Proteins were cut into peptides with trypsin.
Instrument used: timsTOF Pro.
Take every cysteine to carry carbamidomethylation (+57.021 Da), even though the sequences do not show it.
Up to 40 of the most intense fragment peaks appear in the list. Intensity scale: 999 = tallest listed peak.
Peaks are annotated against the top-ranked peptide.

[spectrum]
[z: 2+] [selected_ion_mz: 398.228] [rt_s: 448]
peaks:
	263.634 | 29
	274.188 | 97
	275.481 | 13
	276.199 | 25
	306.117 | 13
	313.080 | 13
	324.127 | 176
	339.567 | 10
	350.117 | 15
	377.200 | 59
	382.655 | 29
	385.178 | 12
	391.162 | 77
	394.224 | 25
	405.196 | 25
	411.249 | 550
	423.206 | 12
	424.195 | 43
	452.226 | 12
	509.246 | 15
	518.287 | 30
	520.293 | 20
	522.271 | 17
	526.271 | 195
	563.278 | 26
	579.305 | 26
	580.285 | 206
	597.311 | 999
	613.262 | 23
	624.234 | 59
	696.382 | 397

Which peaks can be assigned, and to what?
274.188	y_2 +VR
411.249	y_3 +H
526.271	y_4 +D
597.311	y_5 +A
696.382	y_6 +V
522.271	b_5
394.224	y_3-NH3
509.246	y_4-NH3
579.305	y_5-H2O
580.285	y_5-NH3

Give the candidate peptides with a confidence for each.
VVADHVR
Chance of being right: 99%

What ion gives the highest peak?
You are looking at y_5 at m/z 597.311, which corresponds to the last 5 residues (ADHVR), charge 1+.

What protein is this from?
Alanine--tRNA ligase (alaS, A5FIP9), residues 294 to 300.

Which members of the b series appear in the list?
b5.